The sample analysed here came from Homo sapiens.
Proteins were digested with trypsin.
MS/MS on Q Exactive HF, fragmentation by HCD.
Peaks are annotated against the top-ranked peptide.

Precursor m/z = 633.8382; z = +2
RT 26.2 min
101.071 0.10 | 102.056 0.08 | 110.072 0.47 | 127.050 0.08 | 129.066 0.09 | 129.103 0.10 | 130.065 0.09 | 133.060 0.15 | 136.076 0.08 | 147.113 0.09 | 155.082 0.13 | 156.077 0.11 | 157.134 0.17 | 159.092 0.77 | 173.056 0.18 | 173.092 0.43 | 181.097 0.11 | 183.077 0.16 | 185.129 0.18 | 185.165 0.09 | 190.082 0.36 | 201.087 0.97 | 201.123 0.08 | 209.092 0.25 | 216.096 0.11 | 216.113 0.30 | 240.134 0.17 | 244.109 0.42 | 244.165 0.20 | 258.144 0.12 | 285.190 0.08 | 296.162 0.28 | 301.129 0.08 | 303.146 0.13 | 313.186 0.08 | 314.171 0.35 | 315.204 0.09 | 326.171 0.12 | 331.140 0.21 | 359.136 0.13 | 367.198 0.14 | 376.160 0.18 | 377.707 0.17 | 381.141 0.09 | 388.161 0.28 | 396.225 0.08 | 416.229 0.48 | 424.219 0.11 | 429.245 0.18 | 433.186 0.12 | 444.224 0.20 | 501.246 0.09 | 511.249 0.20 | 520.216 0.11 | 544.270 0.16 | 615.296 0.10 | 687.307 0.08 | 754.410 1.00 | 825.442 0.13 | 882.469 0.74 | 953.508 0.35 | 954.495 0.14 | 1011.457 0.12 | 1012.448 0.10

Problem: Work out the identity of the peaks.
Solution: 147.11 -> y1; 244.17 -> y2; 315.20 -> y3; 429.25 -> y4; 544.27 -> y5; 754.41 -> y7; 377.71 -> y7++; 825.44 -> y8; 882.47 -> y9; 953.51 -> y10; 201.09 -> b2; 314.17 -> b3; 129.10 -> y1-H2O; 183.08 -> b2-H2O; 296.16 -> b3-H2O; 367.20 -> b4-H2O; 424.22 -> b5-H2O; 102.06 -> a1; 173.09 -> a2; 101.07 -> AG-CO internal; 129.07 -> AG internal; 157.13 -> AL-CO internal; 185.13 -> AL internal; 313.19 -> ALAG internal; 326.17 -> PLD internal; 511.25 -> PLDNA internal

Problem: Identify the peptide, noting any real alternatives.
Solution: EALAGAPLDNAPK
Est. probability: 99%
Alternative assignments: none

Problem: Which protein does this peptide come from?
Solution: Large ribosomal subunit protein bL12m (MRPL12, P52815), residues 46 to 58.

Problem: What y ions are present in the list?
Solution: y1, y2, y3, y4, y5, y7, y8, y9 and y10.